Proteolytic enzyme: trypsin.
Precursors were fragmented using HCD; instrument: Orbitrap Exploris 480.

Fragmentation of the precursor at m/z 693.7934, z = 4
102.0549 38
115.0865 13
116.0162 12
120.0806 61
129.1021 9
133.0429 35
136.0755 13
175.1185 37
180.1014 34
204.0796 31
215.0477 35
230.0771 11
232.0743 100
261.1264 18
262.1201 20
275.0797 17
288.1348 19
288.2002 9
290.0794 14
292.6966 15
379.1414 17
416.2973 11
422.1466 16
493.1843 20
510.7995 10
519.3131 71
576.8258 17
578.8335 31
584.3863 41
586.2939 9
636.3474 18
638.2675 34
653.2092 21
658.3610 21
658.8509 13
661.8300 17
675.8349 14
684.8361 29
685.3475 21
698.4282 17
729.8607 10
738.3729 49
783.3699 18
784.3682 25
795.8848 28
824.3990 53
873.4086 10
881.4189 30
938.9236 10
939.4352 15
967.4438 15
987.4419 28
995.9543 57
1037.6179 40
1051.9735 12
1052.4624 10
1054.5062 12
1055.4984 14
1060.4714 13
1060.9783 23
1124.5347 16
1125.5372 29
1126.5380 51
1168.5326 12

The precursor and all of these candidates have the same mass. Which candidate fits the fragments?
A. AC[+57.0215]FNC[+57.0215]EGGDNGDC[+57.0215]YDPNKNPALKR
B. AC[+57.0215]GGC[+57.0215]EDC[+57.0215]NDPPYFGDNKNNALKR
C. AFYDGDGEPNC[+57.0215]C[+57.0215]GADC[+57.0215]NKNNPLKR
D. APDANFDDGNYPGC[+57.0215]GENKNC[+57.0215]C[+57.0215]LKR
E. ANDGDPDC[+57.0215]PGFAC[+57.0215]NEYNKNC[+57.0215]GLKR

A: AC[+57.0215]FNC[+57.0215]EGGDNGDC[+57.0215]YDPNKNPALKR. Matched b and y ion counts: 21 for A, 3 for B, 3 for C, 2 for D and 2 for E.

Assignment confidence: 0.99
Fragment ions: 175.12 is y1; 416.30 is y3; 584.39 is y5; 292.70 is y5^2; 698.43 is y6; 1037.62 is y9; 519.31 is y9^2; 576.83 is y10^2; 658.36 is y11^2; 738.37 is y12^2; 795.88 is y13^2; 824.40 is y14^2; 881.42 is y15^2; 938.92 is y16^2; 967.44 is y17^2; 995.95 is y18^2; 1060.47 is y19^2; 232.07 is b2; 379.14 is b3; 493.18 is b4; 653.21 is b5; 510.80 is y9-17^2; 729.86 is y12-17^2; 987.44 is y18-17^2; 204.08 is a2; 230.08 is int. DN; 262.12 is int. FN; 275.08 is int. NC[+57.0215]; 290.08 is int. C[+57.0215]E; 422.15 is int. C[+57.0215]FN; 102.05 is imm(E); 120.08 is imm(F); 133.04 is imm(C(cam)); 136.08 is imm(Y); 1060.98 is y19^2 iso1